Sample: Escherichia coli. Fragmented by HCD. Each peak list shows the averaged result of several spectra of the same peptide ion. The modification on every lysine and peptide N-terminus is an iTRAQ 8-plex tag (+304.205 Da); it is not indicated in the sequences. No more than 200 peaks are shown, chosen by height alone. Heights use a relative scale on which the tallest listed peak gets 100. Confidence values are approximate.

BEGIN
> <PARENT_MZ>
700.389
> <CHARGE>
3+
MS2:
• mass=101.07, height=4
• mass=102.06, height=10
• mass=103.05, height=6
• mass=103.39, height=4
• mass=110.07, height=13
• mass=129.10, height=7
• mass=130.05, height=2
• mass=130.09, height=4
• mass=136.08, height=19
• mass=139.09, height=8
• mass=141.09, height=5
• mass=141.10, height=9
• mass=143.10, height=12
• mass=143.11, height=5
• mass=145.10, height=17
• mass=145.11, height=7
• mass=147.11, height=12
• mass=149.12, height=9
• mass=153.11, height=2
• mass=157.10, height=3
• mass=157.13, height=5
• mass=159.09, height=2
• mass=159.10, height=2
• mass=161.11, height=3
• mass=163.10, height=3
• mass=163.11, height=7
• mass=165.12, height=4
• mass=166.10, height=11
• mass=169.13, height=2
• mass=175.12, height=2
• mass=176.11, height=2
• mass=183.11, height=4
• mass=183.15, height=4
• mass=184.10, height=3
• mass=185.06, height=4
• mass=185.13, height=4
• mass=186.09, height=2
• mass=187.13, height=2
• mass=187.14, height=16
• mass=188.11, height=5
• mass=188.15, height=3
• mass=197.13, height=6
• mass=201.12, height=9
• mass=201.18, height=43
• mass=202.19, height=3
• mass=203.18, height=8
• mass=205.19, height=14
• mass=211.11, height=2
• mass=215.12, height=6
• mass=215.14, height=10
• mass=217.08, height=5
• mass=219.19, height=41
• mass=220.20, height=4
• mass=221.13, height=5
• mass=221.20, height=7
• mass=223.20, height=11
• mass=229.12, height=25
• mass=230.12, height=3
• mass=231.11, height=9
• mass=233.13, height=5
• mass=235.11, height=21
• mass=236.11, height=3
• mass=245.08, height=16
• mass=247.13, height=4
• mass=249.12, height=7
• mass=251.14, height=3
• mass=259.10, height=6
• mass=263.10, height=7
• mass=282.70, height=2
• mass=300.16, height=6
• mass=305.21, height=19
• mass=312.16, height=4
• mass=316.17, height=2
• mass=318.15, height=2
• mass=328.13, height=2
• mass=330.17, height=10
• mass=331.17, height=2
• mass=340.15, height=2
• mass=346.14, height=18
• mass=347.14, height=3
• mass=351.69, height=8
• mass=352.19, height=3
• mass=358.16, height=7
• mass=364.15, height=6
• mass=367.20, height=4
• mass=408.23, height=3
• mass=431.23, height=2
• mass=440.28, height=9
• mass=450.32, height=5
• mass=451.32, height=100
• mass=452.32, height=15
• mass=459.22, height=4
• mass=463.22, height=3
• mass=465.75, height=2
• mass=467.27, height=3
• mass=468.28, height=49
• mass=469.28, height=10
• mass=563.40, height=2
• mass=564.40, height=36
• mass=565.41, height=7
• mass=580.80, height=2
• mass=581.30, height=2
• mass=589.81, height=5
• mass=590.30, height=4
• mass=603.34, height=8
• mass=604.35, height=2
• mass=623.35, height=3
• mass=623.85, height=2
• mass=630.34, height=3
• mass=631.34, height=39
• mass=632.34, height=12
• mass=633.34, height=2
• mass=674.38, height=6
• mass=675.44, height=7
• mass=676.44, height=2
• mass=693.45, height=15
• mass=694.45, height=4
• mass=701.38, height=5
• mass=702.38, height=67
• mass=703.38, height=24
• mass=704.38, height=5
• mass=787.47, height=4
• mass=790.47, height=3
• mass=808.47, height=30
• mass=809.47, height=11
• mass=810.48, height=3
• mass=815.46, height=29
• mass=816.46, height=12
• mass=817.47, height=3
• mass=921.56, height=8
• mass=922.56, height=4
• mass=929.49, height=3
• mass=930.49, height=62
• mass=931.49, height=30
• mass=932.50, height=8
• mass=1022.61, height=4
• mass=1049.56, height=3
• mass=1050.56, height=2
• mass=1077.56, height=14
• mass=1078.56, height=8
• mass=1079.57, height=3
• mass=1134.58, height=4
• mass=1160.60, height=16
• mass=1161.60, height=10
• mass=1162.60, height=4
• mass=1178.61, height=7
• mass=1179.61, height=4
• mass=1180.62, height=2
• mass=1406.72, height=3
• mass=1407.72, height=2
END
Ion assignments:
ion	m/z
y1	451.32
y2	564.40
y2++	282.70
y3	693.45
y4	808.47
y5	921.56
y6	1022.61
b1	468.28
b2	631.34
b3	702.38
b4	815.46
b5	930.49
b6	1077.56
b7	1178.61
b9	1406.72
y3-H2O	675.44
y4-H2O	790.47
b7-H2O	1160.60
a1	440.28
a2	603.34
a3	674.38
a4	787.47
a6	1049.56
internal AI-CO	157.13
internal AI	185.13
internal TL-CO	187.14
internal TL-H2O	197.13
internal ID-CO	201.12
internal TL	215.14
internal DE-CO	217.08
internal FT-CO	221.13
internal ID	229.12
internal FT-H2O	231.11
internal YA	235.11
internal DE	245.08
internal FT	249.12
internal DF	263.10
internal AID	300.16
internal TLD-H2O	312.16
internal TLD	330.17
internal LDE-H2O	340.15
internal DFT-H2O	346.14
internal LDE	358.16
internal DFT	364.15
internal YAID	463.22
imm E	102.06
imm Y	136.08
whole tag	305.21
internal TL-CO iso1	188.15
internal ID iso1	230.12
internal YA iso1	236.11
internal TLD iso1	331.17
internal DFT-H2O iso1	347.14
y1 iso1	452.32
b1 iso1	469.28
y2 iso1	565.41
a2 iso1	604.35
b2 iso1	632.34
b2 iso2	633.34
y3-H2O iso1	676.44
y3 iso1	694.45
b3 iso1	703.38
b3 iso2	704.38
y4 iso1	809.47
y4 iso2	810.48
b4 iso1	816.46
b4 iso2	817.47
y5 iso1	922.56
b5 iso1	931.49
b5 iso2	932.50
a6 iso1	1050.56
b6 iso1	1078.56
b6 iso2	1079.57
b7-H2O iso1	1161.60
b7-H2O iso2	1162.60
b7 iso1	1179.61
b7 iso2	1180.62
b9 iso1	1407.72
Proposed peptides:
  YYAIDFTLDEIK | 99%
Molecular formula: C85[13C]14H151N19[15N]2O28; Taxon: Escherichia coli; Order not shown by the fragments: none